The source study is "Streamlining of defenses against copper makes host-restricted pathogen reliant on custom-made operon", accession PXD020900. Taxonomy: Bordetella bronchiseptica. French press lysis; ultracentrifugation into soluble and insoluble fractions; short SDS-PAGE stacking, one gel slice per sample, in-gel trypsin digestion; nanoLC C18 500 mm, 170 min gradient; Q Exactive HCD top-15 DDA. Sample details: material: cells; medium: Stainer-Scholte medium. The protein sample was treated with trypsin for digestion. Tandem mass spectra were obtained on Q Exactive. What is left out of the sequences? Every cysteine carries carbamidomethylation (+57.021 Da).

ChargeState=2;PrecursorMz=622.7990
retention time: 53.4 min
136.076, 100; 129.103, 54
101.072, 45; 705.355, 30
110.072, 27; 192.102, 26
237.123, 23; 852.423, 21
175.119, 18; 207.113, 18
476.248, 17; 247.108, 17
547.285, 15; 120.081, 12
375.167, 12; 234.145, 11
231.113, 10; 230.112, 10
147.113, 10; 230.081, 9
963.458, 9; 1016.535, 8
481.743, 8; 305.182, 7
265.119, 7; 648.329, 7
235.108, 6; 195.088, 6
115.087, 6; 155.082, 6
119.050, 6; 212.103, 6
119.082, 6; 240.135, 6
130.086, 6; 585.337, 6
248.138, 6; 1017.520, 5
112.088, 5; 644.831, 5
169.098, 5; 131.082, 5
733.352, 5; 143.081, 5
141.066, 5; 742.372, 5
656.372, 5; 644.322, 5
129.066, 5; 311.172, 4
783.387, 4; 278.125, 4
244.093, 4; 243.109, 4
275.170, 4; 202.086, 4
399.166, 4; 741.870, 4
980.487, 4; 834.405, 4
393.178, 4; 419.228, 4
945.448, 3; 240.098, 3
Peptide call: YTQFGTAGNASK
Match confidence: 0.99
Mods: none | Elemental formula: C54H81N15O19 | Calculated mass: 1243.5833 Da | Cleavages seen: 10 of 11 | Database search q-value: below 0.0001 | Precursor neutral mass: 1243.583 Da | Order not shown by the fragments: Y1-T2
Peak assignments: 101.072 immonium Q, 120.081 immonium F, 129.066 int. AG, 129.103 y1-H2O, 130.086 y1-NH3, 136.076 immonium Y, 147.113 y1, 234.145 y2, 237.123 a2, 243.109 int. AGN, 247.108 b2-H2O, 265.119 b2, 305.182 y3, 375.167 b3-H2O, 393.178 b3, 419.228 y4, 476.248 y5, 481.743 y10-H2O^2, 547.285 y6, 648.329 y7, 705.355 y8, 834.405 y9-H2O, 852.423 y9, 963.458 y10-NH3, 980.487 y10